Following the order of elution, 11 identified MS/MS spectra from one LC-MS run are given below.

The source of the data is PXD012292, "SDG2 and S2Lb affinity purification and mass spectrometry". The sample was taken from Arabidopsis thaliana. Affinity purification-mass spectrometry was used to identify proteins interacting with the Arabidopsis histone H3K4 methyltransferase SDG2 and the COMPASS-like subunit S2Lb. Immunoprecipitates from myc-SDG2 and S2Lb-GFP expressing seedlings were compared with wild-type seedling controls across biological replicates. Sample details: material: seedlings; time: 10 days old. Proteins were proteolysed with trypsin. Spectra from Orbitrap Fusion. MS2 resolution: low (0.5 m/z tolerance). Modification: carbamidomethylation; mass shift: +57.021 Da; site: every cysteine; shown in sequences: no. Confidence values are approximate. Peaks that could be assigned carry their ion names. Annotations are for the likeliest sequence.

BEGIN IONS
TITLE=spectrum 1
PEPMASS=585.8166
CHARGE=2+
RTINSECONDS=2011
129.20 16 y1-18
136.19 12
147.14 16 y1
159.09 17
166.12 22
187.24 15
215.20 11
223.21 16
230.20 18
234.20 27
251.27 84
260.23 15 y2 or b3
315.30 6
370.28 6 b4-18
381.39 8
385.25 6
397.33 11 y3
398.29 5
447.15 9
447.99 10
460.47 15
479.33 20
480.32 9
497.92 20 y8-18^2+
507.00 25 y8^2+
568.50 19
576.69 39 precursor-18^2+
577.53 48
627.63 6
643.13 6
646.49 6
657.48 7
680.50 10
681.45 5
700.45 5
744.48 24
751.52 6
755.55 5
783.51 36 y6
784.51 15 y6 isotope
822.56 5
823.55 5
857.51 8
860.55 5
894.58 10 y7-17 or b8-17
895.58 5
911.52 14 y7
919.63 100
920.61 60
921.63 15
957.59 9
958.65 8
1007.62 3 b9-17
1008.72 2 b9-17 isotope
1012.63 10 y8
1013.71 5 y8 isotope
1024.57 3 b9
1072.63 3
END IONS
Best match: SATQWSLHLK
Estimated probability: 99%
Alternatives: none
Cleavages seen: 5 of 9
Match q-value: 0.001
Residues whose order the peaks leave open: S1-A2, W5-L7, H8-L9

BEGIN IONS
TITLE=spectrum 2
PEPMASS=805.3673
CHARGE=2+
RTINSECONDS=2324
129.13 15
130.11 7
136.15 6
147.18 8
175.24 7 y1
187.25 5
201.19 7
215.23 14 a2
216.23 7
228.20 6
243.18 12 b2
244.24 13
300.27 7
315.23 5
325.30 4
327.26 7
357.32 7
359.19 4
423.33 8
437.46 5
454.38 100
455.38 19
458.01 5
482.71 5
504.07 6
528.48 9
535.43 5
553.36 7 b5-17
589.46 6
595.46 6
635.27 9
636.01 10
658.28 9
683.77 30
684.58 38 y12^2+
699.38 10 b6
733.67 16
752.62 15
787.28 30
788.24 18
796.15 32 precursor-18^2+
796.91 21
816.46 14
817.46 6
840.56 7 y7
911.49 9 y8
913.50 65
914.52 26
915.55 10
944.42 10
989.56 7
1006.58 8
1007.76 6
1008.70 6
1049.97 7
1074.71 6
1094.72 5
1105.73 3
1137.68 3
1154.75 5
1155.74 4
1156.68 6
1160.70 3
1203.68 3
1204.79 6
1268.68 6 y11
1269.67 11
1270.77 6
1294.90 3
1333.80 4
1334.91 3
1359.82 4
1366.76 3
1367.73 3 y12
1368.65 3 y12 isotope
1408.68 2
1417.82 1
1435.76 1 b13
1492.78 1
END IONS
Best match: ELVNNEAM[Oxidation]AANFDR
Estimated probability: 98%
Alternatives: none
Cleavages seen: 5 of 13
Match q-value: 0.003
Residues whose order the peaks leave open: E1-L2, N4-E6, M8-D13

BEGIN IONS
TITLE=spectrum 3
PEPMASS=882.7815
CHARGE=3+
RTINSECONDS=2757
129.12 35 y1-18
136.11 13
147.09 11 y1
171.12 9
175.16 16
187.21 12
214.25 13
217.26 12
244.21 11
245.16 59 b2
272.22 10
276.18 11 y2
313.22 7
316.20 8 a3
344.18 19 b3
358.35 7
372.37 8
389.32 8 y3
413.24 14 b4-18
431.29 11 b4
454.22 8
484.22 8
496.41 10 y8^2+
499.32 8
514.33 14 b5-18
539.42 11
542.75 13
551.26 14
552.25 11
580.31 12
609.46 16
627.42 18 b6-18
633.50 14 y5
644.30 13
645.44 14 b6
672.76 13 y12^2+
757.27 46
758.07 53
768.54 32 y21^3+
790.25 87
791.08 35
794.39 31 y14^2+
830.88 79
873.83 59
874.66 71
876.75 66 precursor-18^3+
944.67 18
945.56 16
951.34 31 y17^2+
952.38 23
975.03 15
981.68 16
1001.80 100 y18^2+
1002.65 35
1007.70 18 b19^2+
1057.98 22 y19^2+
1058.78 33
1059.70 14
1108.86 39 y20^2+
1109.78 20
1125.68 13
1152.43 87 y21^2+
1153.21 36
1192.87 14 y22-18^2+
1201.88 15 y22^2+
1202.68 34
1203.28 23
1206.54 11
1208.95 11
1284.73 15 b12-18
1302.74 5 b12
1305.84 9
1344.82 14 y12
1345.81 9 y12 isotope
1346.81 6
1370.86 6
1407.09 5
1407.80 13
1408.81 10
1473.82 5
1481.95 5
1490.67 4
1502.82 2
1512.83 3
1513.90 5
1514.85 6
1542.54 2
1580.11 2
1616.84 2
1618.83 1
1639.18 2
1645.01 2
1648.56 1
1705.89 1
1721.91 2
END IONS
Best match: DEVSTLTIVTDKPAQGTEKEDIEK
Estimated probability: 99%
Alternatives: none
Cleavages seen: 13 of 23
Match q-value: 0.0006
Residues whose order the peaks leave open: D1-E2, I8-T10, D11-K12, P13-G16, T17-K19, E20-D21

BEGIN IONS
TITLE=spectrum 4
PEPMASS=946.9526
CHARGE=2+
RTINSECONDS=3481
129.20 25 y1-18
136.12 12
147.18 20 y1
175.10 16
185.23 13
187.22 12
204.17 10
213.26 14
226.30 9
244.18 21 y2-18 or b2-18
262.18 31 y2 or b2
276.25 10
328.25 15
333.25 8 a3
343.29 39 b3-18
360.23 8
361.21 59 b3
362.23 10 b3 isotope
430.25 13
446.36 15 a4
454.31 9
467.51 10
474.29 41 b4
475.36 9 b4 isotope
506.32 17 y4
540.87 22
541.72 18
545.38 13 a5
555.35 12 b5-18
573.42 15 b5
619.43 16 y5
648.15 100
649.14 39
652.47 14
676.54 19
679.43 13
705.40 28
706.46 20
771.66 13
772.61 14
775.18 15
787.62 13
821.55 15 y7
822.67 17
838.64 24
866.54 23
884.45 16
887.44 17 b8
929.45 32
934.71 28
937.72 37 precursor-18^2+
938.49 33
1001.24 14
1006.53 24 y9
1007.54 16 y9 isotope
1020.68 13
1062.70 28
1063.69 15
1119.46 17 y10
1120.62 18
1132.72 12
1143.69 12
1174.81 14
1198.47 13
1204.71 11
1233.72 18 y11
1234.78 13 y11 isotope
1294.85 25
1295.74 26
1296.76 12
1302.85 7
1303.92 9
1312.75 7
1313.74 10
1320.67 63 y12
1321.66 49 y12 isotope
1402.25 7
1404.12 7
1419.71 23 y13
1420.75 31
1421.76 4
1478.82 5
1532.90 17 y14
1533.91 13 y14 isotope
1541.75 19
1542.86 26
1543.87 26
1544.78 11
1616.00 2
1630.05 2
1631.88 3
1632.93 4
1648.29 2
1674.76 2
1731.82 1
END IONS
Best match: CTVLVSNLNADSIDEDK
Estimated probability: 98%
Alternatives: none
Cleavages seen: 10 of 16
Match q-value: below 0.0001
Residues whose order the peaks leave open: C1-V3, N9-A10, D11-S12, D14-D16

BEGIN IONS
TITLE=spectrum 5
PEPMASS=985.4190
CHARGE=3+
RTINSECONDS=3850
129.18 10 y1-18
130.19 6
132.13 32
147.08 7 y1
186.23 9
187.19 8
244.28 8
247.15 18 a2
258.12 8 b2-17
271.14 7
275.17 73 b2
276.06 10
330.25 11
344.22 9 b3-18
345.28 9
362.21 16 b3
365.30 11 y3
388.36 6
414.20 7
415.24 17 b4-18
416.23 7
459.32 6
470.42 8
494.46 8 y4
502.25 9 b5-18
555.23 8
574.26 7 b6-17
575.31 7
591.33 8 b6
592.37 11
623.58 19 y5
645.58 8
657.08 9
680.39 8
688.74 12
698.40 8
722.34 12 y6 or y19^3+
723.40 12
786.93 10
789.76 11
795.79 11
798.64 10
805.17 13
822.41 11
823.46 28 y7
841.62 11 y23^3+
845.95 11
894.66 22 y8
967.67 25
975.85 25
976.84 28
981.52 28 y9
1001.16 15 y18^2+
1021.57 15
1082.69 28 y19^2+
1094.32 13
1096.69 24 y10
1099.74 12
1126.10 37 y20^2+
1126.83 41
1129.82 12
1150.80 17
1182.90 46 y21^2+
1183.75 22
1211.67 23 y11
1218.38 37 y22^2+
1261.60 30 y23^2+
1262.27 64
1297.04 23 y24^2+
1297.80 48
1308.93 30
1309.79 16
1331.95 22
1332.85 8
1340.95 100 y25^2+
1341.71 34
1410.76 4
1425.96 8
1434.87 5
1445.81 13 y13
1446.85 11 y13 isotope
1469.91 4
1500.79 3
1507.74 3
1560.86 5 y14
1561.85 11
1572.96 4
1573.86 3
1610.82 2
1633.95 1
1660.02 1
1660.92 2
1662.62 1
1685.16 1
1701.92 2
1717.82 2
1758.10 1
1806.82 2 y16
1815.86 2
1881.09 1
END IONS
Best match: NCSASALSYGHM[Oxidation]VDSFDDSATVEEFAK
Estimated probability: 99%
Alternatives: none
Cleavages seen: 20 of 26
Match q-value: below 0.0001
Residues whose order the peaks leave open: N1-C2, G10-H11, M12-V13, S15-F16, T21-V22, F25-A26

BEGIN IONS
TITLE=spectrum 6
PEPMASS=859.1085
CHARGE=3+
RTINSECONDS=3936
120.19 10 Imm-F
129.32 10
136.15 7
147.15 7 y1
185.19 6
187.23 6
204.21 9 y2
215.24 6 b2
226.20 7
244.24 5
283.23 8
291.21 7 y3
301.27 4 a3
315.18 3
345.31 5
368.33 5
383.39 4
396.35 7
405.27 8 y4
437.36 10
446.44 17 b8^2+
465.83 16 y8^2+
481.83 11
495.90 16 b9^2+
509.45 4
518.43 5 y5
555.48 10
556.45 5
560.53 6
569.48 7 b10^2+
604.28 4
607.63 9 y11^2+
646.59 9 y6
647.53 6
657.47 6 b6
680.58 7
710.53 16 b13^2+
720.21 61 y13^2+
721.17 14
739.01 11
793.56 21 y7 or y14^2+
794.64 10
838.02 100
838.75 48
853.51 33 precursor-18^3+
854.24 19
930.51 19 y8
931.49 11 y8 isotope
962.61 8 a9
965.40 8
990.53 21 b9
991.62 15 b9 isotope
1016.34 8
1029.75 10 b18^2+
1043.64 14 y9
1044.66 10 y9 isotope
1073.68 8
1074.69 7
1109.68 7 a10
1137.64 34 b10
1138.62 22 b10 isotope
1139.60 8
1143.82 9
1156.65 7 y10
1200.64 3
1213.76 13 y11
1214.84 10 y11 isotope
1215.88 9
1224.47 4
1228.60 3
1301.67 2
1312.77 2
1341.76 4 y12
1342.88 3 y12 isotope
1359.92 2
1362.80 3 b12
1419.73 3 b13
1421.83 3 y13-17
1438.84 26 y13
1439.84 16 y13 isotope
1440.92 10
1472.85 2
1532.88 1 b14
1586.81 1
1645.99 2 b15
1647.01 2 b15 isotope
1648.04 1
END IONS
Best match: TLNRGDSM[Oxidation]VFPQGLLHFQLNSGK
Estimated probability: 99%
Alternatives: none
Cleavages seen: 16 of 22
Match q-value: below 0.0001
Residues whose order the peaks leave open: T1-L2, N3-D6, S7-M8, H16-F17

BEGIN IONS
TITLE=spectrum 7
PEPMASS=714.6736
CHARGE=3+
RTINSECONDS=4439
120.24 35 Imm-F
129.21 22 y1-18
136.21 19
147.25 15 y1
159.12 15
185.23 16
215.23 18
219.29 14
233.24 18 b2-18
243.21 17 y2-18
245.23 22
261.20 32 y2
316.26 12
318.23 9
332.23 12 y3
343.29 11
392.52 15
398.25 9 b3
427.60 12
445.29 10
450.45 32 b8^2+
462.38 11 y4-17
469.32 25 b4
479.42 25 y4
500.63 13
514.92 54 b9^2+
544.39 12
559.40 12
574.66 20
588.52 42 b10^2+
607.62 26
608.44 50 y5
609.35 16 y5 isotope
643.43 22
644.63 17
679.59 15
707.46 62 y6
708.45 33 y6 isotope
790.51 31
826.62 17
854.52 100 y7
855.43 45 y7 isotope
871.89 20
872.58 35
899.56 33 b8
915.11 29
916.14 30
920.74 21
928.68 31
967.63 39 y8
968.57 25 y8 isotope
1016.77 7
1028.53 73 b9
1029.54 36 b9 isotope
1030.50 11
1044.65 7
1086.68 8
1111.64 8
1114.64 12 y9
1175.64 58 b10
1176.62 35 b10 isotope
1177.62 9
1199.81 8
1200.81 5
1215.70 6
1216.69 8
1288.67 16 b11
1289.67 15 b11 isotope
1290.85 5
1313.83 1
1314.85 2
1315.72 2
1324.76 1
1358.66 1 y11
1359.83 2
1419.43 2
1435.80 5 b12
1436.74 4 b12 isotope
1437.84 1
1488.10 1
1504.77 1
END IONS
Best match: IHM[Oxidation]APFADEFLFVEM[Oxidation]ANK
Estimated probability: 99%
Alternatives: none
Cleavages seen: 13 of 17
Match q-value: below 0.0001
Residues whose order the peaks leave open: I1-M3, P5-A7

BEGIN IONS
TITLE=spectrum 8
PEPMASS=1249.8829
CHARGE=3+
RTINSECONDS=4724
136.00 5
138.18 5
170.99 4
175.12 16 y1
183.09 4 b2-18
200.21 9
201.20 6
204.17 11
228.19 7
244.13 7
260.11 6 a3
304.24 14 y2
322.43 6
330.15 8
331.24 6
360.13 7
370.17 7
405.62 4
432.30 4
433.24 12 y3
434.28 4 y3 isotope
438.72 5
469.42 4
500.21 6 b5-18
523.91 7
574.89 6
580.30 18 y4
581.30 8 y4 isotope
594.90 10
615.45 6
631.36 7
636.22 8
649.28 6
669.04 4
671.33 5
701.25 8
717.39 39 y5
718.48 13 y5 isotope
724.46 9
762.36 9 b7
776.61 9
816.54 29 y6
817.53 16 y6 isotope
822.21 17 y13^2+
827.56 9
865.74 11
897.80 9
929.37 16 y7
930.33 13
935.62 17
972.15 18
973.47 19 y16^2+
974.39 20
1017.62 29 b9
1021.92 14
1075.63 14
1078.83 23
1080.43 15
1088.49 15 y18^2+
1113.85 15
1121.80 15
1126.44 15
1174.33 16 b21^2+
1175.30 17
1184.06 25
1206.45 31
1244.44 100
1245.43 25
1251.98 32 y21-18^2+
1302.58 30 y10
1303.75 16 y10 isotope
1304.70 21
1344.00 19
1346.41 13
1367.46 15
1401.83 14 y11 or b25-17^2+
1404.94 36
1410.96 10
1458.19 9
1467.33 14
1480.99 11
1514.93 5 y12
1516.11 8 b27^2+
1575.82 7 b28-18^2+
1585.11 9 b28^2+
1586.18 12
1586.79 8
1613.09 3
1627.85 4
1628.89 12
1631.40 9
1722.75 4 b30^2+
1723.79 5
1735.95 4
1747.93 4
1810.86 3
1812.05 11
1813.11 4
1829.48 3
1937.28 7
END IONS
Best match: AESTEEDRVPIDDDDDSTDQLVDEEIVHFEER
Estimated probability: 99%
Alternatives: none
Cleavages seen: 15 of 31
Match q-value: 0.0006
Residues whose order the peaks leave open: A1-D7, R8-V9, P10-D14, S17-D19, D23-E25

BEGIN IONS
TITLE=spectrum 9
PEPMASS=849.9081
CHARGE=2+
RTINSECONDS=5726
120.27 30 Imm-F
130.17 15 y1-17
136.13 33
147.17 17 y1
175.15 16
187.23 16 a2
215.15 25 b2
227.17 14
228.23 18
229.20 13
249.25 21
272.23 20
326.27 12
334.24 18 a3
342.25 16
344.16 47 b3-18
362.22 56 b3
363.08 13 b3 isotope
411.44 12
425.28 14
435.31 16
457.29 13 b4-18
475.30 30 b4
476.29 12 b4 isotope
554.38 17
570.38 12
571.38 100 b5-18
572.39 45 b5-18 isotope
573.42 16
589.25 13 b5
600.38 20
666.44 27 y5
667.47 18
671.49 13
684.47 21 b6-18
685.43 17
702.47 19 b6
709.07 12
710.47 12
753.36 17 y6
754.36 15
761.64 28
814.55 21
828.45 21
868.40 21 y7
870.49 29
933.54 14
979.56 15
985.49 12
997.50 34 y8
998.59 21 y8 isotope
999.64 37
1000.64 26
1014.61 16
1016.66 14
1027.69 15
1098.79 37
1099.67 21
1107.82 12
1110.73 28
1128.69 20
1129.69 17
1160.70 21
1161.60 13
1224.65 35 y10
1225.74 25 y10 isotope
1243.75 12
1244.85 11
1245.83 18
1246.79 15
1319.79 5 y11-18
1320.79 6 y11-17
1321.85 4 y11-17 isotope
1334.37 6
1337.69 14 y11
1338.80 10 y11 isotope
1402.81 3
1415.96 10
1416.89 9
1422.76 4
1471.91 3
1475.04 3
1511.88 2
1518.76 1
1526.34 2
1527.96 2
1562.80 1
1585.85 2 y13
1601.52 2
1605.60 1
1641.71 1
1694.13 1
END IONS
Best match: [Acetyl]-ATFINLEDSPM[Oxidation]FQK
Estimated probability: 99%
Alternatives: none
Cleavages seen: 10 of 13
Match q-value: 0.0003
Residues whose order the peaks leave open: P10-Q13

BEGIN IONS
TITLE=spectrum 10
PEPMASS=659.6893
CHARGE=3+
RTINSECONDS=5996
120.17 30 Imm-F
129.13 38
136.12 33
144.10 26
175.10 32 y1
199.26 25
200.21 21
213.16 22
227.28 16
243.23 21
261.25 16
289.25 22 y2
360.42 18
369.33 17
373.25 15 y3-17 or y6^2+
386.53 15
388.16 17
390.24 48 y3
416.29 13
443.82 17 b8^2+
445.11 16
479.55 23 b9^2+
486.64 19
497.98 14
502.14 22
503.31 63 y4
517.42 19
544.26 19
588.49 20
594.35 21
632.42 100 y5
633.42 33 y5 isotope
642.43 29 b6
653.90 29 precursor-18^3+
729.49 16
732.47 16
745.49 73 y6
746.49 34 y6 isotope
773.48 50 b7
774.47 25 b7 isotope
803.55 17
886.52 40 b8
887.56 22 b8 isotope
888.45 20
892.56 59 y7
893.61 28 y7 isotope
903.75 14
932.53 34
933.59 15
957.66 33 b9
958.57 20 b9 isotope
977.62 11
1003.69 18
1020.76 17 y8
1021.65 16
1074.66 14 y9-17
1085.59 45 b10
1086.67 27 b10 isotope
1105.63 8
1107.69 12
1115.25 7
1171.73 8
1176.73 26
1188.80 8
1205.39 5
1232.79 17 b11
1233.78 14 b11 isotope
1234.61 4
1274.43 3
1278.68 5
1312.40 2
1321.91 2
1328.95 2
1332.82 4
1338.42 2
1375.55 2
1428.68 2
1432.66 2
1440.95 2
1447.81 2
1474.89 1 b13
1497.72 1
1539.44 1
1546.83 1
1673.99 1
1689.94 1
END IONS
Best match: KILDGDMLAQFLELTNR
Estimated probability: 99%
Alternatives: none
Cleavages seen: 11 of 16
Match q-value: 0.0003
Residues whose order the peaks leave open: K1-D6

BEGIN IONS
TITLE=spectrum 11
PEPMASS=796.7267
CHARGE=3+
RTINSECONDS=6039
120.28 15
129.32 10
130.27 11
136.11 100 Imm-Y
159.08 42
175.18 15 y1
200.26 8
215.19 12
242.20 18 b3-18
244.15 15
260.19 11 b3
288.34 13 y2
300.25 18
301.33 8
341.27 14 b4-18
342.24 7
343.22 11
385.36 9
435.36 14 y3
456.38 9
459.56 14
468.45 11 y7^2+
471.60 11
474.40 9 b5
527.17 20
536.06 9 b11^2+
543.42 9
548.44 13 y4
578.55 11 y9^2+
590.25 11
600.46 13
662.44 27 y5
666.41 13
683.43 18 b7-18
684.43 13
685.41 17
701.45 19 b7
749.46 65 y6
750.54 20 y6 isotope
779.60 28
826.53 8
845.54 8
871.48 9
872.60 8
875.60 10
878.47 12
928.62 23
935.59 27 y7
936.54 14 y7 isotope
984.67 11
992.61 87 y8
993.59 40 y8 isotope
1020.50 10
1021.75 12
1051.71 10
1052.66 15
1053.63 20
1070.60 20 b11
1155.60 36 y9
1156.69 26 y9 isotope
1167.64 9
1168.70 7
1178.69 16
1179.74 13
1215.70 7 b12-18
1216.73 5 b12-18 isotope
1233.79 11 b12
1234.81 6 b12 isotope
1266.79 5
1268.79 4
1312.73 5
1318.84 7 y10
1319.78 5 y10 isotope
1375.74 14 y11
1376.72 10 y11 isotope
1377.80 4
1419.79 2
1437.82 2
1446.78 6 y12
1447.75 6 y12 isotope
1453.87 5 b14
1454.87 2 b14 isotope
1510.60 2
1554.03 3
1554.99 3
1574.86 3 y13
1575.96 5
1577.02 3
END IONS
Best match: SATVDNLIQAGYYGWSNLM[Oxidation]LR
Estimated probability: 99%
Alternatives: none
Cleavages seen: 16 of 20
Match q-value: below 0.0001
Residues whose order the peaks leave open: S1-T3, V4-D5, N6-L7